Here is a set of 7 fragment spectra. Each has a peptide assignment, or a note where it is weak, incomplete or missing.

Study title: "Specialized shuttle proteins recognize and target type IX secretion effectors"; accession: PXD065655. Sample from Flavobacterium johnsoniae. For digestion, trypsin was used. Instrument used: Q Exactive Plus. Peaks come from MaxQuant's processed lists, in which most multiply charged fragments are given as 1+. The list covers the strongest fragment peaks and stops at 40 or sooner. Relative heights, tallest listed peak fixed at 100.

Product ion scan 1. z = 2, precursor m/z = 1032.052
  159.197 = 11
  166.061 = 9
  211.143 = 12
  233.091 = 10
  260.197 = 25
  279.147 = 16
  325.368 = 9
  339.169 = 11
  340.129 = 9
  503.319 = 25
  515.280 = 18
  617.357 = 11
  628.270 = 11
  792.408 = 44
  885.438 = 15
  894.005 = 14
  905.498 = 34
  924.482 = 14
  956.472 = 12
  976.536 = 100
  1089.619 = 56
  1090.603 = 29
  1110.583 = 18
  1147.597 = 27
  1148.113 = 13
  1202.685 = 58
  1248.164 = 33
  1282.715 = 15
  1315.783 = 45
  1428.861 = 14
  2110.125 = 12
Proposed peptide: YNN(deam)GANLLLLAISSDKDLK, 60%; YN(deam)NGANLLLLAISSDKDLK, 15%; YNNGAN(deam)LLLLAISSDKDLK, 15%
Peak assignments for the leading candidate:
m/z 260.197: y2
m/z 503.319: y4
m/z 792.408: y7
m/z 905.498: y8
m/z 956.472: b9-H2O
m/z 976.536: y9
m/z 1089.619: y10
m/z 1202.685: y11
m/z 1315.783: y12
m/z 1428.861: y13

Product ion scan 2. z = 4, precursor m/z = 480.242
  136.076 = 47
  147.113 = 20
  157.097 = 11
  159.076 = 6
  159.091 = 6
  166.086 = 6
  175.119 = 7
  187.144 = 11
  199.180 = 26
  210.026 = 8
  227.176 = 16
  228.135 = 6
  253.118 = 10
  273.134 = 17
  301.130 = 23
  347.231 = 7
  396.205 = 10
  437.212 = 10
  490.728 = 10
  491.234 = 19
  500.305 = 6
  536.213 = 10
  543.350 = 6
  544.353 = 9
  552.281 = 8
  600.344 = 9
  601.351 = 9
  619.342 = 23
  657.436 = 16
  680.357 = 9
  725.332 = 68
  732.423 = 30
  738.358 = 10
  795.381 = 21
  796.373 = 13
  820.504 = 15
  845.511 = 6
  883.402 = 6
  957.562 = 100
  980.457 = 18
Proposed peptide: IDKYVTFAPSAPGHD(cam)SR, 25%; IDKYVTFAPSAPGH(cam)DSR, 10%
Localization is not certain.
Peak assignments for the leading candidate:
m/z 136.076: Y immonium
m/z 175.119: y1
m/z 490.728: y9++
m/z 619.342: b5
m/z 725.332: y6
m/z 796.373: y7
m/z 883.402: y8
m/z 980.457: y9

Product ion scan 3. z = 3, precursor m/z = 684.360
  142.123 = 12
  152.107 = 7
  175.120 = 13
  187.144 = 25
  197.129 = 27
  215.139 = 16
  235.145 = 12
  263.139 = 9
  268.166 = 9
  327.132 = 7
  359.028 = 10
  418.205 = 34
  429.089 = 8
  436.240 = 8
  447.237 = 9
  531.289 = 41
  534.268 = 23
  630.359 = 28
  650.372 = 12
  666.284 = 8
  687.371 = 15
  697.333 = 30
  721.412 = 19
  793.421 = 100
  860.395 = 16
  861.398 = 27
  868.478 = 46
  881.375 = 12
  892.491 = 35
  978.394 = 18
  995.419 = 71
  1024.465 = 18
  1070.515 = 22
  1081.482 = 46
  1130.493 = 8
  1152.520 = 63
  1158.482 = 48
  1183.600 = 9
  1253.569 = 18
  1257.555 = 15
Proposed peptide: KTVAATDPNDGIFATISTTK, 90%
Theoretical neutral mass: 2050.0582 Da
Intensity explained: 14%
Bonds covered: 6 of 19
Stretches of unproven order: K1-D7, P8-G11, T15-I16, S17-K20
Peak assignments:
m/z 436.240: y4
m/z 650.372: y6
m/z 687.371: b7
m/z 721.412: y7
m/z 868.478: y8
m/z 1070.515: b11
m/z 1183.600: b12

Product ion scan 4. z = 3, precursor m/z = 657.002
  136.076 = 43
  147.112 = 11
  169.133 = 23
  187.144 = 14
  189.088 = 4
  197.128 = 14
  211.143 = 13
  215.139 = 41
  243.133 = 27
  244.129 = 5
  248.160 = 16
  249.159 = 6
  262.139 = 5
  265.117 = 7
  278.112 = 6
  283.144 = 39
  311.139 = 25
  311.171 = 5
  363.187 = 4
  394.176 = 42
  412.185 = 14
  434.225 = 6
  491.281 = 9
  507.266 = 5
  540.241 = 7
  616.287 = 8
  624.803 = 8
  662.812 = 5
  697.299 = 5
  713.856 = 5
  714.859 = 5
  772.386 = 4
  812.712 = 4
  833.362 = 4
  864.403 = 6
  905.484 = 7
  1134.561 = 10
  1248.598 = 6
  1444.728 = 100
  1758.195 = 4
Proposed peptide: FYTIPVNGGN(deam)ATEIKDTK, 75%; FYTIPVN(deam)GGNATEIKDTK, 20%
Localization is not certain.
Peak assignments for the leading candidate:
m/z 136.076: Y immonium
m/z 147.112: y1
m/z 169.133: int(PV-CO)
m/z 187.144: int(TI-CO)
m/z 197.128: int(PV)
m/z 211.143: int(IP)
m/z 215.139: int(TI)
m/z 243.133: int(EI)
m/z 244.129: int(KD)
m/z 248.160: y2
m/z 265.117: int(YT)
m/z 283.144: a2
m/z 311.139: b2
m/z 311.171: int(PVN)
m/z 363.187: y3
m/z 394.176: b3-H2O
m/z 412.185: b3
m/z 491.281: y4
m/z 507.266: b4-H2O
m/z 540.241: int(PVNGGN(deam))
m/z 616.287: y12-NH3++
m/z 624.803: y12++
m/z 713.856: y14-H2O++
m/z 905.484: y8
m/z 1134.561: y11
m/z 1248.598: y12
m/z 1444.728: y14

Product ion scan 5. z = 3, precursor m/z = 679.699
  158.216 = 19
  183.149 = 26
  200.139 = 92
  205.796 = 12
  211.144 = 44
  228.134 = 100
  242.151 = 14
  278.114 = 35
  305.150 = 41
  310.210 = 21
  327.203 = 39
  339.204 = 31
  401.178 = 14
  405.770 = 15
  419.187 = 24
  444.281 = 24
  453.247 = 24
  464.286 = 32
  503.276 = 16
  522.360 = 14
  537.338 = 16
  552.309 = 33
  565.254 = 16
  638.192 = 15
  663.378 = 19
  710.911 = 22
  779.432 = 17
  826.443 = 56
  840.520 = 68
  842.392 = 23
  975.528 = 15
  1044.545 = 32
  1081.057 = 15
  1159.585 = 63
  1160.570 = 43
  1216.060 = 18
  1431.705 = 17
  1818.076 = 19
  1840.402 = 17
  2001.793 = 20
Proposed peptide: (cam)-AVVPIQNVDAFYQAFGIK, 75%
Peak assignments:
m/z 183.149: int(PI-CO)
m/z 200.139: a2
m/z 211.144: int(PI)
m/z 228.134: b2
m/z 242.151: int(IQ)
m/z 310.210: int(VPI)
m/z 327.203: b3
m/z 339.204: int(PIQ)
m/z 453.247: int(PIQN)
m/z 464.286: y4
m/z 537.338: b5
m/z 552.309: int(PIQNV)
m/z 663.378: y6
m/z 779.432: b7
m/z 826.443: y7
m/z 975.528: b9-H2O
m/z 1044.545: y9
m/z 1159.585: y10

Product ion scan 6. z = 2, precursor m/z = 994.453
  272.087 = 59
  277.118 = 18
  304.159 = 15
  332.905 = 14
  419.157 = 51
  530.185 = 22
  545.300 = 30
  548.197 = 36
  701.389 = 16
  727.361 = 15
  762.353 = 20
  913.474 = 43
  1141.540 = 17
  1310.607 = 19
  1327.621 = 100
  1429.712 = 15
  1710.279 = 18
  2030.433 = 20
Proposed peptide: (fo)-NEFEIGENNPDGVLQER, 90%
Theoretical neutral mass: 1986.8919 Da
Intensity explained: 81%
Bonds covered: 9 of 16
Stretches of unproven order: N1-E2, G6-E7, P10-D11, G12-V13, L14-Q15, E16-R17
Peak assignments:
m/z 272.087: b2
m/z 277.118: int(EF)
m/z 304.159: y2
m/z 419.157: b3
m/z 530.185: b4-H2O
m/z 545.300: y4
m/z 548.197: b4
m/z 701.389: y6
m/z 913.474: y8
m/z 1141.540: y10
m/z 1310.607: y12-NH3
m/z 1327.621: y12

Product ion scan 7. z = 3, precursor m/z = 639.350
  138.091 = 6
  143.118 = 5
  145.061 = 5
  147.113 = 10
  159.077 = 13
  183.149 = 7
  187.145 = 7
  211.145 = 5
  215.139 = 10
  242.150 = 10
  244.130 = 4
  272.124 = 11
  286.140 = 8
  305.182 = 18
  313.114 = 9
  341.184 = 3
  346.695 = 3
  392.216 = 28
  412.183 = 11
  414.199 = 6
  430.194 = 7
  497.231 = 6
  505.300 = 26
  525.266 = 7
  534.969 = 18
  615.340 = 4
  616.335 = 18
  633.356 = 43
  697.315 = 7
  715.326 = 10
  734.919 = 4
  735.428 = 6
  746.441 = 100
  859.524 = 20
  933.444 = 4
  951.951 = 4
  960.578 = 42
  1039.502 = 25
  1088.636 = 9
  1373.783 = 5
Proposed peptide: SAN(deam)GVLN(deam)GLQTLLQISSAK, 95%
Theoretical neutral mass: 1915.0262 Da
Intensity explained: 85%
Bonds covered: 12 of 18
Stretches of unproven order: S1-A2, N3-V5, L6-G8, S17-A18
Peak assignments:
m/z 147.113: y1
m/z 159.077: b2
m/z 187.145: int(TL-CO)
m/z 215.139: int(TL)
m/z 242.150: int(LQ)
m/z 272.124: int(N(deam)GV)
m/z 286.140: int(LN(deam)G)
m/z 305.182: y3
m/z 313.114: b4-H2O
m/z 392.216: y4
m/z 412.183: b5-H2O
m/z 414.199: int(N(deam)GLQ)
m/z 430.194: b5
m/z 505.300: y5
m/z 525.266: b6-H2O
m/z 615.340: y6-H2O
m/z 616.335: y6-NH3
m/z 633.356: y6
m/z 697.315: b8-H2O
m/z 715.326: b8
m/z 734.919: y14-H2O++
m/z 746.441: y7
m/z 859.524: y8
m/z 960.578: y9
m/z 1039.502: b11-H2O
m/z 1088.636: y10